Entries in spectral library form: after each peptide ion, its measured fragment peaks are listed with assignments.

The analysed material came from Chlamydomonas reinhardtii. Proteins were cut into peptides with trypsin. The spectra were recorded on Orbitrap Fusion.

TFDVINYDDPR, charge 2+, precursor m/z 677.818
101.071	3	?
120.081	8	imm(F)
175.118	8	y1
187.107	3	?
216.718	2	?
221.128	42	a2
249.123	11	b2
263.103	3	int. FD
272.171	100	y2
364.150	42	b3
387.197	4	y3
435.224	4	a4
463.221	4	b4
779.331	16	y6
892.417	15	y7
991.481	3	y8
1106.505	12	y9
Reliability: near certain

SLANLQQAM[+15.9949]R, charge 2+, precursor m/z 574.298
150.768	14	?
150.773	19	?
150.777	15	?
150.786	39	?
150.790	19	?
150.795	22	?
150.799	14	?
173.128	100	a2
173.485	50	?
175.119	18	y1
181.488	13	?
186.087	18	?
201.123	46	b2
208.331	14	?
210.025	23	?
216.802	13	?
226.424	14	?
227.945	14	?
230.704	14	?
266.334	14	?
287.227	13	?
299.171	12	int. LAN
370.671	13	?
373.326	15	?
393.191	17	y3
447.396	13	?
486.408	13	?
487.617	13	?
492.701	14	?
507.241	13	?
515.285	15	?
516.532	14	?
521.250	22	y4
528.618	14	?
551.469	13	?
585.310	27	y5-CH4SO
601.990	13	?
616.986	16	?
626.844	14	?
628.000	15	?
649.308	57	y5
666.810	13	?
682.387	15	?
698.736	16	?
709.901	13	?
715.284	13	?
740.430	20	?
751.695	13	?
759.851	13	?
762.392	34	y6
774.117	12	?
804.738	14	?
811.053	14	?
817.709	17	?
829.737	13	?
876.434	17	y7
877.439	19	y7 M+1
884.473	15	?
930.446	13	y8-NH3
947.470	28	y8
976.903	15	?
1035.243	14	?
1036.813	13	?
1057.065	16	?
Reliability: near certain

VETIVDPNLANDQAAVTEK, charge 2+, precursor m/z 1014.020
147.113	10	y1
187.144	16	int. TI-CO
201.123	11	a2
204.812	10	?
215.139	27	int. TI
229.118	34	b2
276.155	10	y2
286.139	11	?
312.155	38	b3-H2O
325.187	13	int. PNL
326.171	14	?
330.166	83	b3
377.202	41	y3
397.244	16	?
399.223	10	?
411.892	10	?
415.255	17	a4
425.240	39	b4-H2O
429.234	14	int. TIVD
442.560	9	?
443.250	55	b4
457.412	11	?
524.308	9	b5-H2O
542.319	16	b5
547.310	12	y5
597.603	9	?
618.345	13	y6
639.335	15	b6-H2O
657.345	27	b6
667.566	11	?
685.848	45	y13 2+
697.550	10	?
719.295	9	?
743.362	14	y14 2+
746.403	21	y7
753.412	9	?
756.370	10	?
780.187	10	?
844.333	10	?
849.439	11	y16 2+
861.435	9	y8
892.538	10	?
899.956	9	y17 2+
939.321	11	?
973.742	10	?
975.475	32	y9
1005.009	12	precursor-H2O 2+
1046.511	33	y10
1180.735	9	?
1257.003	10	?
1258.735	10	?
1302.290	9	?
1336.444	10	?
1370.691	100	y13
1381.072	10	?
1398.275	9	?
1433.571	11	?
1485.716	40	y14
1584.779	11	y15
1601.773	9	?
1657.937	9	?
1867.578	9	?
1874.631	9	?
1973.765	10	?
Reliability: near certain